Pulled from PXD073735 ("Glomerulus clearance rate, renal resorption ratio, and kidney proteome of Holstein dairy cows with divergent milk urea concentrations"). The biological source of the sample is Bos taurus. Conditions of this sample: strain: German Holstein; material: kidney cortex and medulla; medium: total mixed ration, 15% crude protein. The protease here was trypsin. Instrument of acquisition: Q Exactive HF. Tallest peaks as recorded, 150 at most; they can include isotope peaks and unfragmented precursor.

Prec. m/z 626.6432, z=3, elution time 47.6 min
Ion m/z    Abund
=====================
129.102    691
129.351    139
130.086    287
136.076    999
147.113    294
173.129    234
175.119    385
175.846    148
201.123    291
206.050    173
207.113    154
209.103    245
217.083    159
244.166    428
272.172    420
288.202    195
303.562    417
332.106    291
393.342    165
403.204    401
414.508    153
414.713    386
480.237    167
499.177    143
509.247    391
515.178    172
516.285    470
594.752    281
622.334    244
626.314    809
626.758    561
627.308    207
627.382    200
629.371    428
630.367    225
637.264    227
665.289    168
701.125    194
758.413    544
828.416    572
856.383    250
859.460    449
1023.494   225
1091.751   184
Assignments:
imm(Y)	136.076
y1	175.119
b2	209.103
y3	403.204
b5	509.247
y4	516.285
b6	622.334
y5	629.371
y6	758.413
y7	859.460
Call: AHTQALSM(+15.99)YTELLNNR, 99%
Modifications: oxidation on M8 | Chemical formula: C79H128N24O27S | Theoretical neutral mass: 1876.9101 Da | Share of listed intensity explained: 32% | Protein: Small ribosomal subunit protein mS39 (PTCD3, Q2KI62) | Position in protein: 274-289 | Taxon: Bos taurus | Measured neutral mass: 1876.908 Da